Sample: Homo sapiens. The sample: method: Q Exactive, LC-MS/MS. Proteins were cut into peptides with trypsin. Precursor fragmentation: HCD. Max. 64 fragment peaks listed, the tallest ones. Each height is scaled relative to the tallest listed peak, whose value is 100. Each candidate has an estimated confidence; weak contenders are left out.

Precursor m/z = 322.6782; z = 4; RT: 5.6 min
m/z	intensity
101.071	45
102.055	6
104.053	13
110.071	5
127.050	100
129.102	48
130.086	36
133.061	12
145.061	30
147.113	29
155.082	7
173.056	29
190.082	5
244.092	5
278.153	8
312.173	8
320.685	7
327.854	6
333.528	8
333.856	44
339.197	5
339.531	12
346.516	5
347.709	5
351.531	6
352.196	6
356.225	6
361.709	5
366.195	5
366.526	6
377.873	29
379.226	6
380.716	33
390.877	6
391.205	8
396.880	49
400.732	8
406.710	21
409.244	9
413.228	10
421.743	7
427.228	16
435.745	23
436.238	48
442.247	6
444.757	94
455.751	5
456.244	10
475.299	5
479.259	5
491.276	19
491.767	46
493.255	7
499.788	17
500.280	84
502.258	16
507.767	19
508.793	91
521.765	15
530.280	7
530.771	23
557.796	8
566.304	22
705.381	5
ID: VGDQAQRRVMK (confidence 0.99)
Mods: none
Formula: C52H94N20O16S
Protein match: Actin-related protein 3 (ACTR3, P61158)
Residues: 43-53
Taxon: Homo sapiens
Assignments: y1 = 147.113 | y2 = 278.153 | y6 2+ = 409.244 | y8 2+ = 508.793 | y8 3+ = 339.531 | y9 2+ = 566.304 | y9 3+ = 377.873 | y10 3+ = 396.880 | b8 2+ = 456.244 | y1-NH3 = 130.086 | y6-NH3 2+ = 400.732 | y8-NH3 2+ = 500.280 | y9-NH3 2+ = 557.796 | a2 = 129.102 | int. GD-CO = 145.061 | int. GD = 173.056 | int. DQ = 244.092 | Q immonium = 101.071 | M immonium = 104.053